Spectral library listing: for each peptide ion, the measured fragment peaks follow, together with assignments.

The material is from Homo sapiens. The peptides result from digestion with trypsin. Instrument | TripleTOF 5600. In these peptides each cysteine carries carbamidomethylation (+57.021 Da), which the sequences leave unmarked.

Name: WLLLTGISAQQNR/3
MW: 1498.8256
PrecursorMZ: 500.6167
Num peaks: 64
86.096 22 Imm-L/I
131.081 5 internal-TG-28
159.075 5 internal-TG
159.084 5
159.093 5 Imm-W
199.184 5
227.171 9
255.154 9
272.171 15 a2
272.186 8
283.142 5
289.169 7
300.169 18 b2
340.248 5
352.176 6 y6^2
357.184 5
368.239 6
385.242 5 internal-LLTG
413.260 15 b3
417.203 5
417.228 30 y3
433.770 6
440.233 6
458.235 5
481.308 5
526.320 6
527.273 7 y4-18
528.239 11
528.262 6 y4-17
543.326 5
545.256 8
545.276 37 y4
545.299 21
553.303 7
553.321 7
571.341 7
572.326 5
572.366 6
599.307 4
611.415 5
616.320 37 y5
639.401 5
656.408 9
666.375 5
666.400 11 b6-18
666.420 5
667.386 7
684.393 8
684.424 16
685.330 6 y6-18
686.320 11 y6-17
686.351 6
703.311 5
703.346 100 y6
704.370 7
735.402 4
769.509 5
779.484 5 b7-18
797.505 8 b7
873.477 8
884.537 5 b8
974.489 6 y9
974.527 4
1006.524 5
Match probability: 0.99

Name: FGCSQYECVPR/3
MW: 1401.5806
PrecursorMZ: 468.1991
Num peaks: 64
84.044 11 Imm-E-18
86.096 11
102.055 9 Imm-E
120.079 15 Imm-F
133.040 11
136.075 32 Imm-Y
175.117 16 y1
201.125 7
205.098 7 b2
216.097 5 internal-SQ
232.104 6
247.108 6
255.137 7
255.148 14 y2-17
257.646 5
265.111 7
272.169 37 y2
293.115 6 internal-YE
301.125 12
345.211 13
361.151 6
365.126 17 b3
371.235 16 y3
385.211 6
411.174 18
412.189 5 y6^2
417.224 14
429.188 18
429.246 5
454.773 5
463.783 5
479.198 6
490.233 8
490.255 10
492.236 6
512.303 5
520.803 9
521.298 10
531.245 13
531.276 100 y4
531.311 7
542.268 10
542.285 9
560.828 7
562.215 9 b5-18
569.329 5
579.284 5
580.216 15 b5
591.311 5
618.298 9
618.348 22
642.307 22 y5-18
657.305 5
660.311 31 y5
660.337 7
672.336 5
700.322 8
709.319 5
729.331 5
731.425 5
788.464 13
823.349 7
823.388 16 y6
908.533 5
Match probability: 0.99